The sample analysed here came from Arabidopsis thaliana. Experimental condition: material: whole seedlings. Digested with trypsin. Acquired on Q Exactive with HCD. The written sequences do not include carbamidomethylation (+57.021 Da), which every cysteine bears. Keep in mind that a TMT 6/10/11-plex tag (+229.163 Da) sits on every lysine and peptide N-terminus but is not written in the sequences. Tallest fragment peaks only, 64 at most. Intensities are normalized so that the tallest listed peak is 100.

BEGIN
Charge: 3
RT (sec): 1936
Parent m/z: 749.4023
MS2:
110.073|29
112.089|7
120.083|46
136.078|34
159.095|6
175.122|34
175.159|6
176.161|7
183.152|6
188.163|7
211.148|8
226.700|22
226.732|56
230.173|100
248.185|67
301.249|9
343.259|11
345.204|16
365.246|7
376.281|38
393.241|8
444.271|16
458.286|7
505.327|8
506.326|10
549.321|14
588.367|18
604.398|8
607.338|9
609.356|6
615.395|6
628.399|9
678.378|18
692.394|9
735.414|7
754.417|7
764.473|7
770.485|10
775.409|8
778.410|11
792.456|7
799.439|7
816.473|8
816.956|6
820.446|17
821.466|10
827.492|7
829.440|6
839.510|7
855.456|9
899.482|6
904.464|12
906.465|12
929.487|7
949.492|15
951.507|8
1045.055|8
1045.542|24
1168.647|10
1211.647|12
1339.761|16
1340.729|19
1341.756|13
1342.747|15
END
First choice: DVYFTYPARPDEQIFR
P(correct): 0.99
Also possible: -
Modifications: only the fixed ones
Chemical formula: C102[13C]4H153N24[15N]O29
Precursor error: +21.4 ppm
Matched intensity: 38%
Bonds covered: 9 of 15
Peak identities:
- 112.089: imm. R-NH3
- 120.083: imm. F
- 136.078: imm. Y
- 175.122: y1
- 230.173: cleaved tag
- 345.204: b1
- 444.271: b2
- 607.338: b3
- 692.394: y5
- 754.417: b4
- 820.446: y13^2
- 855.456: b5
- 904.464: y7
- 906.465: b13^2
- 951.507: y15^2
- 1168.647: b8-H2O
- 1211.647: y10-NH3
- 1342.747: b9